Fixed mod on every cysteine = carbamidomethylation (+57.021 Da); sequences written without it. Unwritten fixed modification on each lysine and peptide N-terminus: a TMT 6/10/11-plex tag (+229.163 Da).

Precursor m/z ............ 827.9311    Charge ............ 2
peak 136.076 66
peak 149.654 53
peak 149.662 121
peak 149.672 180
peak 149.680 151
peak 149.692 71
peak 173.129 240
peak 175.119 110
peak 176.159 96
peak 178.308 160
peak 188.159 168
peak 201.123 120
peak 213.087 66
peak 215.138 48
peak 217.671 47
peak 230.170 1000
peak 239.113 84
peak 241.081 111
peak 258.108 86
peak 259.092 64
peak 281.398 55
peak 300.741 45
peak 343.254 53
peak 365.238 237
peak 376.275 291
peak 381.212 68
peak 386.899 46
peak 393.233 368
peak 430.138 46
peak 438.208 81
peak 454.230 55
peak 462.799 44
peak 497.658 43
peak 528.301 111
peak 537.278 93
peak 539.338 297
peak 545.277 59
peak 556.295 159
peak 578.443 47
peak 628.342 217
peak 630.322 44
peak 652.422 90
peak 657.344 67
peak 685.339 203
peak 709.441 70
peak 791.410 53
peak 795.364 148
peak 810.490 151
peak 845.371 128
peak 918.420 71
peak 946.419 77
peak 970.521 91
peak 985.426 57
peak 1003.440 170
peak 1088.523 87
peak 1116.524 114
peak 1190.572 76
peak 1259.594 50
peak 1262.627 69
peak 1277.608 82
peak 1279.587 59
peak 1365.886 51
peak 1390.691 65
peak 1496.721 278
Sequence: YYECTGIYK
Probability correct: 0.99
Modified residues: only the fixed ones | Formula: C71[13C]8H117N13[15N]2O21S | Explained intensity: 52% | Bond coverage: 8 of 8 | From protein: Neprilysin (Mme, Q61391) | Protein's organism: Mus musculus | Measured neutral mass: 1653.848 Da | Cleavage: one end was not made by the enzyme | Order not shown by the fragments: none
Fragment ions:
- immonium Y, 136.076
- intact tag, 230.170
- a1, 365.238
- y1, 376.275
- b1, 393.233
- a2, 528.301
- y2, 539.338
- b2, 556.295
- y3, 652.422
- a3, 657.344
- b3, 685.339
- y4, 709.441
- y5, 810.490
- b4, 845.371
- a5, 918.420
- b5, 946.419
- y6, 970.521
- b6-H2O, 985.426
- b6, 1003.440
- a7, 1088.523
- b7, 1116.524
- y8, 1262.627
- b8, 1279.587

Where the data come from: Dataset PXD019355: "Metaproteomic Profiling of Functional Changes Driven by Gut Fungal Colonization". The sample originates from Mus musculus. Enzyme used for proteolysis: trypsin. The instrument in this experiment was Orbitrap Fusion Lumos; ions were fragmented by HCD.